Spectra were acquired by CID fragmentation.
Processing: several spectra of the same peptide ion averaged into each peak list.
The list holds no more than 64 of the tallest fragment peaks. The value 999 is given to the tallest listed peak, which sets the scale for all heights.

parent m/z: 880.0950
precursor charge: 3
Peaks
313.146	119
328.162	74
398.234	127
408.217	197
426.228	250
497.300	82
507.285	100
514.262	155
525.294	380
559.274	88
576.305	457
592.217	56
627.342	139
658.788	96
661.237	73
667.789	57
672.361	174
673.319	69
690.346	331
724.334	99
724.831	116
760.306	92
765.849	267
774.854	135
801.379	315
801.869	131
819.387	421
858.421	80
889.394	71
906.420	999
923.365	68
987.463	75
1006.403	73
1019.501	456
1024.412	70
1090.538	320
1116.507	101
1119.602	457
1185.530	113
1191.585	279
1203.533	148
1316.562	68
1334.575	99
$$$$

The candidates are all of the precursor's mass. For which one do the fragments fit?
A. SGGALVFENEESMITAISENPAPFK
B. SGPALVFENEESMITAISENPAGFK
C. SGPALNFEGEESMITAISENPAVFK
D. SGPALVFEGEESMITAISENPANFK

D, SGPALVFEGEESMITAISENPANFK.

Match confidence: 99%
Fragment annotation: y3 (408.217); y5 (576.305); y6 (690.346); y7 (819.387); y8 (906.420); y9 (1019.501); y10 (1090.538); y11 (1191.585); b4 (313.146); b5 (426.228); b6 (525.294); b7 (672.361); b9 (858.421); b10 (987.463); b11 (1116.507); b12 (1203.533); b13 (1334.575); y5-NH3 (559.274); y6-NH3 (673.319); y7-H2O (801.379); y8-NH3 (889.394); b6-H2O (507.285); b12-H2O (1185.530); b13-H2O (1316.562); a5 (398.234); a6 (497.300)